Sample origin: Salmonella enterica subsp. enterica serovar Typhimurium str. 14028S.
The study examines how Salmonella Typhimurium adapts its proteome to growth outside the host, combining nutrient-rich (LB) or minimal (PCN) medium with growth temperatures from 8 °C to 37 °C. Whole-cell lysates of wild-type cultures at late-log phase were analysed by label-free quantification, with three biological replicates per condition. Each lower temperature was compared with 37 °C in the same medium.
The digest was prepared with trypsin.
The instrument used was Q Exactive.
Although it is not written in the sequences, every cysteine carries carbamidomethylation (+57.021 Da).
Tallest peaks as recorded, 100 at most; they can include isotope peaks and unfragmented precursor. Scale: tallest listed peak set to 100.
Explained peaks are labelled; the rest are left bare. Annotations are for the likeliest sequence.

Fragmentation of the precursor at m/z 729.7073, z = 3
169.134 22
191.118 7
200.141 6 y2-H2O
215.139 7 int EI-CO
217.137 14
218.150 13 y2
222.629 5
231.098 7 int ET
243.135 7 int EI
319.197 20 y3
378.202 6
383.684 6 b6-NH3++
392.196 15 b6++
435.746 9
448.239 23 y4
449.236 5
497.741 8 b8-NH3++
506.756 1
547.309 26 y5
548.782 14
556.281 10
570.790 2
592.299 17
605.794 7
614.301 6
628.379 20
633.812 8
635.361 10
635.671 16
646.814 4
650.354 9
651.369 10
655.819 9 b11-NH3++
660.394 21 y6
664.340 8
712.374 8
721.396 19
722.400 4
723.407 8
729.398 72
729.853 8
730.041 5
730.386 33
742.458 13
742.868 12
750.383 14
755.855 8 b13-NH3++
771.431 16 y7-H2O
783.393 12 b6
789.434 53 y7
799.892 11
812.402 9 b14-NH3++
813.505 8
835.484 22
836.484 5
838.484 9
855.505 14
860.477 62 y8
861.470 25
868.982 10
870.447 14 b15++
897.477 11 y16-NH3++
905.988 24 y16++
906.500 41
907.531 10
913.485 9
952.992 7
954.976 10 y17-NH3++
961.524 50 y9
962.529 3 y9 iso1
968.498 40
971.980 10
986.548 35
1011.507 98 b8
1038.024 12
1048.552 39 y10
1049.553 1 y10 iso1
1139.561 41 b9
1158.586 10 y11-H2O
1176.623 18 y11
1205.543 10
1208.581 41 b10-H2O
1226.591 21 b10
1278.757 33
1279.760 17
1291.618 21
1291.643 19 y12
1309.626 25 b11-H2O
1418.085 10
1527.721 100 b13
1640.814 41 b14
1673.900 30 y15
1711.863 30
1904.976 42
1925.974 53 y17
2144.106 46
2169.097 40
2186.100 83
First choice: [Carbamyl]-AFDHRLIDQSTAEIVETAK 0.80